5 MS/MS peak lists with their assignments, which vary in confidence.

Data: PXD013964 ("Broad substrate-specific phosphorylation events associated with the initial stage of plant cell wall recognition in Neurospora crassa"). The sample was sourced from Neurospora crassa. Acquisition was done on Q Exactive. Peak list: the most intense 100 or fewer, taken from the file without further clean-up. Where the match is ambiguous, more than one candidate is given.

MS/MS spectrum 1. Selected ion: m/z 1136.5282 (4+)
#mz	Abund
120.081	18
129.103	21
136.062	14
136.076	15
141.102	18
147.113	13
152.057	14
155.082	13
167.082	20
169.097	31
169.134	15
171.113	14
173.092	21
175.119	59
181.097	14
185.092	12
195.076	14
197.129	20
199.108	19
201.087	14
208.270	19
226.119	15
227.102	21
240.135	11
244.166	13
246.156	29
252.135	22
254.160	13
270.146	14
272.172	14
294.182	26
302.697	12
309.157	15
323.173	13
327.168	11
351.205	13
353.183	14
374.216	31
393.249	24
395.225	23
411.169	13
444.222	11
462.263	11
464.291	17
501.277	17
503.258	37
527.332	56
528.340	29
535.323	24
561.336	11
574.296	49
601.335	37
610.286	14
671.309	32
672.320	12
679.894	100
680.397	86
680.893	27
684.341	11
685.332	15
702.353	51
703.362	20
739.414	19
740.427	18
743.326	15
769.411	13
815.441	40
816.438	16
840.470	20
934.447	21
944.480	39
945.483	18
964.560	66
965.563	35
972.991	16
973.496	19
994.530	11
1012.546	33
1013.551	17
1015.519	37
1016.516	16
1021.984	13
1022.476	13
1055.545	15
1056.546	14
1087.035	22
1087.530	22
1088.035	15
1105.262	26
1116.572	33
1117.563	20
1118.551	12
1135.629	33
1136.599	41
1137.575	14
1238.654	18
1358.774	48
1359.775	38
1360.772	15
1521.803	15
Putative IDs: no peptide assigned

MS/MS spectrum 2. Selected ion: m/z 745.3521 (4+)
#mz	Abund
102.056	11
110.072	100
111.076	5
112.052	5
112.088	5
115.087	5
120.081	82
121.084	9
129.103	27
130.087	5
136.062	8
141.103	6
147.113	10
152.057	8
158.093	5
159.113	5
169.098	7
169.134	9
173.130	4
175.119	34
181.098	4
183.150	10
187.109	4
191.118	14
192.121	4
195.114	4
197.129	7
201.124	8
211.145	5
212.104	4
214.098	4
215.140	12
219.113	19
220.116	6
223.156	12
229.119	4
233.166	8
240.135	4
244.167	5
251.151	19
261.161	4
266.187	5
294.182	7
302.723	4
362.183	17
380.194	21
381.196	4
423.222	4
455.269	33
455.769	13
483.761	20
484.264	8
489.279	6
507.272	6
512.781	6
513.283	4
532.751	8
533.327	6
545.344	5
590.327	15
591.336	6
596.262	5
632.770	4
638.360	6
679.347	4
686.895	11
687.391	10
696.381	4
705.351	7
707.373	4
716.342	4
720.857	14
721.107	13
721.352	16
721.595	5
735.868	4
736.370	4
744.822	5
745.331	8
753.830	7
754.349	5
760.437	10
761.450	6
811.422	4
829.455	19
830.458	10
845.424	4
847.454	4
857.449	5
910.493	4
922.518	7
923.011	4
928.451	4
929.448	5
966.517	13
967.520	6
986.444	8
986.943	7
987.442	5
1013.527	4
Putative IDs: none found

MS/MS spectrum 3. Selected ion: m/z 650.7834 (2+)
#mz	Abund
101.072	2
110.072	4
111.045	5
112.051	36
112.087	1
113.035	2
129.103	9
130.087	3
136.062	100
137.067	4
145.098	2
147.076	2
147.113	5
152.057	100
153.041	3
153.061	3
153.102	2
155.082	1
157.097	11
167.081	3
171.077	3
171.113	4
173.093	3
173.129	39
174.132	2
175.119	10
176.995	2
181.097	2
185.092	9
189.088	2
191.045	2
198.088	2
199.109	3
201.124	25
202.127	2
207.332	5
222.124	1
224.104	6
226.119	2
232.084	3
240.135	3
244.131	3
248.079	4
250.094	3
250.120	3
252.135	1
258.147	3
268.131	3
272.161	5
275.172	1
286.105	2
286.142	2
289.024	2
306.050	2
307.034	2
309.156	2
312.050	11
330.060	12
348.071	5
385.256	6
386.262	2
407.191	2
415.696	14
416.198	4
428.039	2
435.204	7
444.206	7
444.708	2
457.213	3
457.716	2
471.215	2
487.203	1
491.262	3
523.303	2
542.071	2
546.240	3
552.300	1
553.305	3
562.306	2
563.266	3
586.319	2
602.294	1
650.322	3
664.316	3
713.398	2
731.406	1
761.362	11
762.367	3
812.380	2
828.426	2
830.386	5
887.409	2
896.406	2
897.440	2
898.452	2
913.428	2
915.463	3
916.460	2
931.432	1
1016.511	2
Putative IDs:
- SLATS(ph)PTQC(cam)QK	98%
Modified residues: phosphorylation on S5 and carbamidomethylation on C9
Calculated mass: 1299.5530 Da
Precursor error: -0.6 ppm
Cleavages seen: 8 of 10
Peaks accounted for: 147.113 -> y1+ | 275.172 -> y2+ | 435.204 -> y3+ | 563.266 -> y4+ | 664.316 -> y5+ | 761.362 -> y6+ | 201.124 -> b2+ | 272.161 -> b3+ | 129.103 -> y1-H2O+ | 130.087 -> y1-NH3+ | 258.147 -> y2-NH3+ | 546.240 -> y4-NH3+ | 830.386 -> y7-H3PO4+ | 415.696 -> y7-H3PO4++ | 931.432 -> y8-H3PO4+ | 173.129 -> a2+ | 487.203 -> internal-PTQC(cam) | 101.072 -> imm. Q | 174.132 -> a2+ iso1 | 202.127 -> b2+ iso1 | 416.198 -> y7-H3PO4++ iso1 | 762.367 -> y6+ iso1

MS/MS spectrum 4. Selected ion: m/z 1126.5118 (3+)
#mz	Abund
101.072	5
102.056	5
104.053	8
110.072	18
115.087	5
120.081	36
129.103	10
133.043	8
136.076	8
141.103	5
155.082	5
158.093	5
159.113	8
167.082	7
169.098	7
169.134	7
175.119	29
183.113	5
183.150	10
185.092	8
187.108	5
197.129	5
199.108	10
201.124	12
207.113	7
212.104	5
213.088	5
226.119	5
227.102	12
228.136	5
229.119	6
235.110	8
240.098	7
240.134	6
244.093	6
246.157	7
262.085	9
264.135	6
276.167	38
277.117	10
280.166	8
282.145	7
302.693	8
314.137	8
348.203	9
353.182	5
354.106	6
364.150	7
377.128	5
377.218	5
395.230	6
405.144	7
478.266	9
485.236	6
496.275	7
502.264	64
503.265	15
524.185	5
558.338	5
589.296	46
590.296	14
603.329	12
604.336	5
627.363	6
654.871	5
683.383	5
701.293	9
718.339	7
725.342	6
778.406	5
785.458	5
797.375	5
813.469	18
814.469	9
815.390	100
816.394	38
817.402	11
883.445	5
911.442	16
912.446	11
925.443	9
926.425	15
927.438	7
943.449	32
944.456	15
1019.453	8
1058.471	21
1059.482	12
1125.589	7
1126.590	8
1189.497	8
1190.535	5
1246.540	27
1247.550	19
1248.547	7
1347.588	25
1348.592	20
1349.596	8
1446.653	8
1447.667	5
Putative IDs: unidentified

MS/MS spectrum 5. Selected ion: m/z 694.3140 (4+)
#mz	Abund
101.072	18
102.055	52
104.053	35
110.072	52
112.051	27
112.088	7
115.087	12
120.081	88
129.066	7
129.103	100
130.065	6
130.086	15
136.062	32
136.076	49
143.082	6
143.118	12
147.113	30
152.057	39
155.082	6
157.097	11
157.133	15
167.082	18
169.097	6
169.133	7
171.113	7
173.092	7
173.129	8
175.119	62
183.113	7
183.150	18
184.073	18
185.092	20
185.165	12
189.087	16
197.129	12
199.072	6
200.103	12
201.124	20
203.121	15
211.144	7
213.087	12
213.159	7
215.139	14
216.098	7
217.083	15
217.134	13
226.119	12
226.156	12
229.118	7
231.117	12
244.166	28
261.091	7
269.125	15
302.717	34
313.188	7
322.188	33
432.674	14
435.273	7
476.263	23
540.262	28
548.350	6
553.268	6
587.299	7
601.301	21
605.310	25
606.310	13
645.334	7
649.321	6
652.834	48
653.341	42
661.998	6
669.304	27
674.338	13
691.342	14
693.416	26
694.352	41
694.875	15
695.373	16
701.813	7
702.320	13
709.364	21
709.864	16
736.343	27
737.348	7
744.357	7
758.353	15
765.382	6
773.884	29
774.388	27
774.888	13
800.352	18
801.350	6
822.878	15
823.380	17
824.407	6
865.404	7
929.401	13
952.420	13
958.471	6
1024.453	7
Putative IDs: no reliable match